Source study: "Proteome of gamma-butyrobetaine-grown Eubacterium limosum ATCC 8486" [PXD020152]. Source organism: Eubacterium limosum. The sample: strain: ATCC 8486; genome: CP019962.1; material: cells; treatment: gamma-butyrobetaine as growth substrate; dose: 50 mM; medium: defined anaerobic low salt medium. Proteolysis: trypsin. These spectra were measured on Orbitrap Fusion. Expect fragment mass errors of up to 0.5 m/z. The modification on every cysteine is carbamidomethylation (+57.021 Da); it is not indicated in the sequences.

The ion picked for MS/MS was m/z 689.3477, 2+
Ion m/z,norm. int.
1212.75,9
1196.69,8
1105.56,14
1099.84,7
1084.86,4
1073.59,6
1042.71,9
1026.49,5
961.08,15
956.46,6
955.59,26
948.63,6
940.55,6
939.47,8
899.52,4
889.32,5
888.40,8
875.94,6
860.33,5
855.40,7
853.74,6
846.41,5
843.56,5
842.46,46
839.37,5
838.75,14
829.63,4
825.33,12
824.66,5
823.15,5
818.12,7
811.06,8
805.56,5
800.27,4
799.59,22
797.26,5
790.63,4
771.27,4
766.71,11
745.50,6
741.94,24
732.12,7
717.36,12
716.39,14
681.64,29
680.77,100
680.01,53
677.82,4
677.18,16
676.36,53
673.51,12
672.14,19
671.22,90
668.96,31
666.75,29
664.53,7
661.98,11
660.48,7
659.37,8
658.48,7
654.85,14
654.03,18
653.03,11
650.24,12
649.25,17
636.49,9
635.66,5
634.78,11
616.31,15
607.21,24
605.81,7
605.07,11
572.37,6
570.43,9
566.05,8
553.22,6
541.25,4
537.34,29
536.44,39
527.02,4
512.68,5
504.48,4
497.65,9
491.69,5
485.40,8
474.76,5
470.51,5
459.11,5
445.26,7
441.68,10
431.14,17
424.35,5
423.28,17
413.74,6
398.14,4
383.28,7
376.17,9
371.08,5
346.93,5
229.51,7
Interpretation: IDVDENGVISGLF
Reliability: confident, 99%
PTMs: none
Error: -1.1 ppm
Explained intensity: 22%
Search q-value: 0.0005
Protein: Formate--tetrahydrofolate ligase (fhs, A0AAC9QSG9)
Taxon: Eubacterium limosum
Annotated peaks:
y4 423.28
y4 isotope 424.35
y5 536.44
b5 572.37
precursor-H2O 2+ 680.77
b8-NH3 825.33
b8 842.46
b8 isotope 843.56
b9 955.59
b9 isotope 956.46
b10 1042.71
b12 1212.75